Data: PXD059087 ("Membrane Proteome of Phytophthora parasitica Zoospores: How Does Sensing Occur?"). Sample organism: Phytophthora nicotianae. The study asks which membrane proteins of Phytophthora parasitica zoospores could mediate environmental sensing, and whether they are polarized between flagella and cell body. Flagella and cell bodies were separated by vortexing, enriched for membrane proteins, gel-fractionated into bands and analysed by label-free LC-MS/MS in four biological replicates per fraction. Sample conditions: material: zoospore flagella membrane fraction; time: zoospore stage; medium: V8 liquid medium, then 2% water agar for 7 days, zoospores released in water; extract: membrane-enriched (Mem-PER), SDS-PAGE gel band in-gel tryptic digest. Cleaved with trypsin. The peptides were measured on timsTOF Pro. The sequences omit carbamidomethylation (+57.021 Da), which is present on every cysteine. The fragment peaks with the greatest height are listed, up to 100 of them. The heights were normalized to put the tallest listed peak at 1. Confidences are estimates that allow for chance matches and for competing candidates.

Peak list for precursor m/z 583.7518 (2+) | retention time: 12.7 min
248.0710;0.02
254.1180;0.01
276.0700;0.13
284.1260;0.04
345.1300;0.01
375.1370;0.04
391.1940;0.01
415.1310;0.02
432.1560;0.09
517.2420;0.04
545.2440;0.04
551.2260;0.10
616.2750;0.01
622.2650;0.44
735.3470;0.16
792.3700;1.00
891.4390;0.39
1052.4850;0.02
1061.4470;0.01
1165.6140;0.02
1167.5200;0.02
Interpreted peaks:
- 391.1940: y3+ +DTR
- 551.2260: y4+ +C
- 622.2650: y5+ +A
- 735.3470: y6+ +I
- 792.3700: y7+ +G
- 891.4390: y8+ +V
- 276.0700: b2+ +DC
- 375.1370: b3+ +V
- 432.1560: b4+ +G
- 545.2440: b5+ +I
- 616.2750: b6+ +A
- 248.0710: a2+
- 517.2420: a5+
Assignment: DCVGIACDTR [0.99]
Calculated monoisotopic mass: 1165.4856 Da; Mass error: +3.0 ppm; Bond coverage: 6 of 9; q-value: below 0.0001; Residues the ladder does not order: D1-C2, D8-R10